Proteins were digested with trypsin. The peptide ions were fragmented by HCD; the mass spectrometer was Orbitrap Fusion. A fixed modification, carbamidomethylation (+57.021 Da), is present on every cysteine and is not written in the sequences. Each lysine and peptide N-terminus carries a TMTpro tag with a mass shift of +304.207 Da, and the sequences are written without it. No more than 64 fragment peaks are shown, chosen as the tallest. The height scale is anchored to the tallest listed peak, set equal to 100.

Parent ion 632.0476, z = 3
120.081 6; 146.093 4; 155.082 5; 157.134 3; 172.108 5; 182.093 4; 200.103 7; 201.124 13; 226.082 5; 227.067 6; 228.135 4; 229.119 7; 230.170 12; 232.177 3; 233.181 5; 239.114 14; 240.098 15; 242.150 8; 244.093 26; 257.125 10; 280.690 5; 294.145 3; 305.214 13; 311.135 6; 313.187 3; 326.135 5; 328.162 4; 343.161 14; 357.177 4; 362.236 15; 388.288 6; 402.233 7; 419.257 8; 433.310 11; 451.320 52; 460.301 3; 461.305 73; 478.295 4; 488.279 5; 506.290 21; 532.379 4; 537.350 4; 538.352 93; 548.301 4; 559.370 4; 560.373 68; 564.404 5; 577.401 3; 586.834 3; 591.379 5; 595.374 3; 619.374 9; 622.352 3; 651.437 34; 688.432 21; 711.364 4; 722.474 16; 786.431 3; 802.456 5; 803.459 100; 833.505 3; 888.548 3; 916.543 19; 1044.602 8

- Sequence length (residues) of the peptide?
  The peptide has 12 residues.

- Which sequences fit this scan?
    GVVQDLQQAISK	almost certain, 99%

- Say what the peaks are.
  int(QA-CO) 172.108 | int(QA) 200.103 | int(IS) 201.124 | int(VQ) 228.135 | int(DL) 229.119 | int(LQ) 242.150 | int(QD) 244.093 | int(QQ) 257.125 | cleaved tag 305.214 | int(QAI) 313.187 | int(QQA) 328.162 | int(VQD) 343.161 | int(QDL) 357.177 | b1 362.236 | a2 433.310 | y1 451.320 | b2 461.305 | a3 532.379 | y2 538.352 | b3 560.373 | y3 651.437 | b4 688.432 | y4 722.474 | b5-NH3 786.431 | b5 803.459 | y5-NH3 833.505 | a6 888.548 | b6 916.543 | b7 1044.602

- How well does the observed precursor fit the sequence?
  Expected m/z 632.0466; deviation +1.5 ppm.